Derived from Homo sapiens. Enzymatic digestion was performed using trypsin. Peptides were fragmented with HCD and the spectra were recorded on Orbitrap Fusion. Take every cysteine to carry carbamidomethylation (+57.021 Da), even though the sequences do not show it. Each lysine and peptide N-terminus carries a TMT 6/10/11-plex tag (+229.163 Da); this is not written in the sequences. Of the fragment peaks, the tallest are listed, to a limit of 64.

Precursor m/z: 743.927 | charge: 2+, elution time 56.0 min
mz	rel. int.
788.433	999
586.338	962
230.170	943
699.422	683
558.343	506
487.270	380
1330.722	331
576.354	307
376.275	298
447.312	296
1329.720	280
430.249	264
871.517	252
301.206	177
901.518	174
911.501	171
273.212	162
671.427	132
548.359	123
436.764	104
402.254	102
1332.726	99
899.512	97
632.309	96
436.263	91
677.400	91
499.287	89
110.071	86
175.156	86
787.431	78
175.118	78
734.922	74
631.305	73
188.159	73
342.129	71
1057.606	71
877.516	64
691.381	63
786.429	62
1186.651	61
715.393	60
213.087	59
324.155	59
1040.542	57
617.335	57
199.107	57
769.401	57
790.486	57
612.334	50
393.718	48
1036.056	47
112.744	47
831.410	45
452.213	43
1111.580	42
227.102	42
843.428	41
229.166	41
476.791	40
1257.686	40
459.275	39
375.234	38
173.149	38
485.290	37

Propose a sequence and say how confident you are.
- AEGVIPDEAK (99%)

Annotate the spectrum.
213.087 -> internal-PD; 230.170 -> whole tag; 273.212 -> a(1); 301.206 -> b(1); 342.129 -> internal-PDE; 376.275 -> y(1); 402.254 -> a(2); 430.249 -> b(2); 447.312 -> y(2); 459.275 -> a(3); 487.270 -> b(3); 558.343 -> y(3)-H2O; 576.354 -> y(3); 586.338 -> b(4); 671.427 -> a(5); 691.381 -> y(4); 699.422 -> b(5); 734.922 -> prec-H2O^2; 788.433 -> y(5); 901.518 -> y(6); 911.501 -> b(7); 1040.542 -> b(8); 1057.606 -> y(8); 1111.580 -> b(9); 1186.651 -> y(9)

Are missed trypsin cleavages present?
None present.

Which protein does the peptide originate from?
Serine/arginine-rich splicing factor 11 (SRSF11, Q05519), residues 111 to 120.

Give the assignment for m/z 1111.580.
That's b(9) at m/z 1111.580, in other words the first 9 residues (AEGVIPDEA), charge 1+.